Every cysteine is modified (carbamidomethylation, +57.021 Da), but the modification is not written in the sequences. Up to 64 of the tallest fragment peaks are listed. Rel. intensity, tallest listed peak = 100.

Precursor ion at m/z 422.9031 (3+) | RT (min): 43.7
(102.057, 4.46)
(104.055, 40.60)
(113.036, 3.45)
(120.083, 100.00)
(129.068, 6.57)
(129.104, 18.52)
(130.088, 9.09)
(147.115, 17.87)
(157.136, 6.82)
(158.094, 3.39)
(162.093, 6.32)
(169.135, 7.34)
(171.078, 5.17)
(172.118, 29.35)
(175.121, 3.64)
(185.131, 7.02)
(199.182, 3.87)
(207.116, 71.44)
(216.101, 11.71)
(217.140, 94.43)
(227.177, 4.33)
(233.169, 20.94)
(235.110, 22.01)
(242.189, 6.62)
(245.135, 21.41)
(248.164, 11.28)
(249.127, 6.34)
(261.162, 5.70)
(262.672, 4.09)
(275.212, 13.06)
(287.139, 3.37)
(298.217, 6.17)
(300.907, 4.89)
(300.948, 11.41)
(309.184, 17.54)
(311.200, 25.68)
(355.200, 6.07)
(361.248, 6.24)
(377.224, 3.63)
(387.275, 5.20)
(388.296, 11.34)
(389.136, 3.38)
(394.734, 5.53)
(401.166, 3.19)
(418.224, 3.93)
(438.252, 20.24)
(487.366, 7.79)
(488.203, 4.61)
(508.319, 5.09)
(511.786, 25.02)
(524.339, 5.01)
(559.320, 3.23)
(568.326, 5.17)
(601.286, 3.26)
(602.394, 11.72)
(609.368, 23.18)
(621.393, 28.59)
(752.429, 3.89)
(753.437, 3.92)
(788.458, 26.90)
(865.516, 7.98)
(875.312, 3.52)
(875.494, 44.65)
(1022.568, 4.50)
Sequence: MLFSGEDVLKK
Estimated probability: 99%
Alternatives: none close
Mods: none; Mass error: +14.6 ppm; Matched intensity: 67%; Bonds covered: 9 of 10; Precursor neutral mass: 1265.687 Da
Ions assigned:
y_1 147.115
y_2 275.212
y_3 388.296
y_4 487.366
y_5 602.394
y_7 788.458
y_7^2 394.734
y_8 875.494
y_8^2 438.252
y_9 1022.568
y_9^2 511.786
y_10^2 568.326
b_2 245.135
y_1-18 129.104
y_1-17 130.088
y_10-18^2 559.320
a_2 217.140
int. FS-28 207.116
int. LF-28 233.169
int. FS 235.110
int. LK 242.189
int. LF 261.162
int. SGED 389.136
E immonium 102.057
M immonium 104.055
F immonium 120.083
Likely co-fragmented peptide: TNAILMPHVIR/3 at m/z 422.25, with y_1 175.121, b_2 216.101, b_3 287.139, y_3 387.275, y_4 524.339, y_5 621.393, y_6 752.429, y_7 865.516

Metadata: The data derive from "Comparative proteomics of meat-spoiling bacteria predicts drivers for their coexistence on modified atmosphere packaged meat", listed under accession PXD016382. Experimental condition: material: bacterial cells; medium: meat simulation medium; time: exponential growth phase. The digesting enzyme was trypsin. Mass spectrometer Q Exactive HF-X, fragmentation HCD.